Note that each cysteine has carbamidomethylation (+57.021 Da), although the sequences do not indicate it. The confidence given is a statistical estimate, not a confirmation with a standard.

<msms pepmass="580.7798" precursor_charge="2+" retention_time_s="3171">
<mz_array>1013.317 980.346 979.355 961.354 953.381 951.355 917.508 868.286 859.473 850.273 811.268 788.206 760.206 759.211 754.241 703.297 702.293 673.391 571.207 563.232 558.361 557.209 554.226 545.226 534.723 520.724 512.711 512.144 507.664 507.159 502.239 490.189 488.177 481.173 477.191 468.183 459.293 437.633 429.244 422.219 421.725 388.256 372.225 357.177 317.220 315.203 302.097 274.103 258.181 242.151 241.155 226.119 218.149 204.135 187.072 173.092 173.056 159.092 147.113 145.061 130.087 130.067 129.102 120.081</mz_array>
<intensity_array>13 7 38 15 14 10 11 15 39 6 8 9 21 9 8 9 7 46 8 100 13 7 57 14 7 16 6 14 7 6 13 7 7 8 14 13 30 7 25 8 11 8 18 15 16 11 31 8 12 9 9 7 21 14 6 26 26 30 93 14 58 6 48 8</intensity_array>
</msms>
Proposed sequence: N(deam)GEWDVAAVAK (very strong, 98%)
Mods: deamidation on N1 | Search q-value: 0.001 | Protein match: Formate dehydrogenase (AO090010000579, Q2TWF6) | Protein positions: 178-188 | Taxon: Aspergillus oryzae | Order not shown by the fragments: N1-G2
Fragment matches:
mz,ion
147.113,y1
218.149,y2
317.220,y3
388.256,y4
459.293,y5
558.361,y6
673.391,y7
859.473,y8
173.056,b2
302.097,b3
488.177,b4
129.102,y1-H2O
130.087,y1-NH3
421.725,y8-NH3 2+
145.061,a2
274.103,a3
242.151,int. VAA
357.177,int. DVAA
159.092,imm(W)

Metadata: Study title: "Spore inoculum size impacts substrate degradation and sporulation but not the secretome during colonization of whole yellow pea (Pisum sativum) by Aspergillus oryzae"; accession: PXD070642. The study covers Lathyrus oleraceus and Aspergillus oryzae RIB40. Sample conditions: material: aqueous extract of colonized pea; time: 7 days; medium: whole yellow pea (solid-state fermentation). enzyme=trypsin. MS instrument: Orbitrap Exploris 480.